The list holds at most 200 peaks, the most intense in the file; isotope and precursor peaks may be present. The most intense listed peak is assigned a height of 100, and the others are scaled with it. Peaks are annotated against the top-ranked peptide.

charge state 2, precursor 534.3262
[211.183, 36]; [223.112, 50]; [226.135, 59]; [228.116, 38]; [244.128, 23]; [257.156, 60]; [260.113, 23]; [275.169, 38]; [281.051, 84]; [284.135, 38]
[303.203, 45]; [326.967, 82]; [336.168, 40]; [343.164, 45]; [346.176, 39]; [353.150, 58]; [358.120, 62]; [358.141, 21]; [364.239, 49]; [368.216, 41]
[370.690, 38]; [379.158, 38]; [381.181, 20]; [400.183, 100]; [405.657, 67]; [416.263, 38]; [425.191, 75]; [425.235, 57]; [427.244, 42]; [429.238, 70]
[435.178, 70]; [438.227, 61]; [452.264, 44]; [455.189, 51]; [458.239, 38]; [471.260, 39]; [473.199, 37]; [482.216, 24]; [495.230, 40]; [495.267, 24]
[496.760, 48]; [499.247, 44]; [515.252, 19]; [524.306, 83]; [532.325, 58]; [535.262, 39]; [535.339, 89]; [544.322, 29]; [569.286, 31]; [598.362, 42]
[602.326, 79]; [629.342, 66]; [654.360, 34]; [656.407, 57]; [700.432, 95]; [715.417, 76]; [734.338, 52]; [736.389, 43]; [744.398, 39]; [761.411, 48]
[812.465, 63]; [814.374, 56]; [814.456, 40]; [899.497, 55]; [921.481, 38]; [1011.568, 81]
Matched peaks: 303.20 (y3) | 368.22 (b3) | 425.24 (b4) | 524.31 (b5) | 700.43 (y7)
Peptide: [+26.0157]-LIDGVQIVGK
Match confidence: 35%
Observed mass: 1066.638 Da

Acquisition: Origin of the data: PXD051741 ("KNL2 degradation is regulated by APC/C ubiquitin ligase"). Sample from Arabidopsis thaliana. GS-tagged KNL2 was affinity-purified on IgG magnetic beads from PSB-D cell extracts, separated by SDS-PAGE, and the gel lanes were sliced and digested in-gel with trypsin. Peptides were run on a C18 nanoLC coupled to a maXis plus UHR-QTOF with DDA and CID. Sample conditions: extract: IgG bead affinity purification, in-gel tryptic digest. The sample was digested using trypsin. Data were collected on maXis.